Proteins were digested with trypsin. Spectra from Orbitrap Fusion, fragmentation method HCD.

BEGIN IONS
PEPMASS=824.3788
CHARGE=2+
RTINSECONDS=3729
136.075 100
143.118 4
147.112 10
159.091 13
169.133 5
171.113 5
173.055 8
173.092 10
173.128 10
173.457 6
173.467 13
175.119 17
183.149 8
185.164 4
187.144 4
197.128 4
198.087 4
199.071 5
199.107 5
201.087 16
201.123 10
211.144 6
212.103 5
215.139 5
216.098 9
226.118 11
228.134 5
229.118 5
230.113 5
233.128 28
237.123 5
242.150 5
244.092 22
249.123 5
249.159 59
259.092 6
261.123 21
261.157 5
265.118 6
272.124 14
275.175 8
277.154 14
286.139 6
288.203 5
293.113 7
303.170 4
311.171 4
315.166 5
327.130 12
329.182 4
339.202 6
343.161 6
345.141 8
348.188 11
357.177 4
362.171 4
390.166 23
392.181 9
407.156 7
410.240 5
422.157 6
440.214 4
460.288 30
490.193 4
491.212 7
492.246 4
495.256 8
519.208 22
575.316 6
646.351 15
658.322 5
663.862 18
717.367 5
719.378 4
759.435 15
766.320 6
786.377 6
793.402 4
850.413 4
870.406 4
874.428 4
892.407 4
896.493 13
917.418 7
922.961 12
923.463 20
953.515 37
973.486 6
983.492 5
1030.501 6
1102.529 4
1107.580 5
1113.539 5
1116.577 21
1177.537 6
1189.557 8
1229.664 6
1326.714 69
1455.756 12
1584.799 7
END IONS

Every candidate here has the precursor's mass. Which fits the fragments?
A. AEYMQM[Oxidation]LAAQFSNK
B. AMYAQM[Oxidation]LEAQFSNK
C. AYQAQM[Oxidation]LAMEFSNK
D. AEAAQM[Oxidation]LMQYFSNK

D - AEAAQM[Oxidation]LMQYFSNK. Counting the matched b and y ions gives 5 for A, 4 for B, 4 for C and 12 for D.

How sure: very high, 99%
Ion assignments:
147.112,y1 +K
261.157,y2 +N
348.188,y3 +S
495.256,y4 +F
658.322,y5 +Y
786.377,y6 +Q
917.418,y7 +M
1030.501,y8 +L
1177.537,y9 +M[Oxidation]
201.087,b2 +AE
272.124,b3 +A
343.161,b4 +A
1113.539,y9-CH4SO
173.092,a2
315.166,a4
136.075,imm. Y